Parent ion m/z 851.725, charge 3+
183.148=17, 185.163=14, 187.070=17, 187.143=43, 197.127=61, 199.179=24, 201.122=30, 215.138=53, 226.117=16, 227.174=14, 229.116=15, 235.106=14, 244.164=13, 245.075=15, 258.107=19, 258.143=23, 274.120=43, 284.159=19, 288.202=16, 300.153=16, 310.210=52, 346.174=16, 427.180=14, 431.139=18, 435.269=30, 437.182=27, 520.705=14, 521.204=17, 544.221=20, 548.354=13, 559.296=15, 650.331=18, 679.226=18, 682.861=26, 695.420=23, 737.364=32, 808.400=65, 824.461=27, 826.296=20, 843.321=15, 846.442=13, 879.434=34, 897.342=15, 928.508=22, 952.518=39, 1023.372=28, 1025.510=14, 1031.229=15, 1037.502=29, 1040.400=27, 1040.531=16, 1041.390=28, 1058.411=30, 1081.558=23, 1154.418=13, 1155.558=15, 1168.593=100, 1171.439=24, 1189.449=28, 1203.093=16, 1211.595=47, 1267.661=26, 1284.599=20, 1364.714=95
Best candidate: QGEHDEFAGSMPVSEQEFIFIR
Certainty: firm
PTMs: none
Chemical formula: C113H165N29O37S
Theoretical neutral mass: 2552.1642 Da
Bond coverage: 12 of 21
Measured neutral mass: 2552.153 Da
Order not shown by the fragments: Q1-F7, A8-S10, I21-R22
Fragment matches:
284.159	int PVS
288.202	y2
435.269	y3
520.705	b10-H2O++
521.204	b10-H2O++ M+1
548.354	y4
679.226	b6-NH3
682.861	y11++
695.420	y5
824.461	y6
826.296	b7-NH3
843.321	b7
952.518	y7
1040.400	b10-H2O
1041.390	b10-NH3
1058.411	b10
1081.558	y8
1168.593	y9
1171.439	b11-H2O
1189.449	b11
1267.661	y10
1364.714	y11

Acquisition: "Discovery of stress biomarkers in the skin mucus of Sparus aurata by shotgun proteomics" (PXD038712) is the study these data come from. Organism: Sparus aurata. Sample conditions: material: skin mucus; treatment: hypoxia. Digestion: trypsin. The measurements were made on Q Exactive.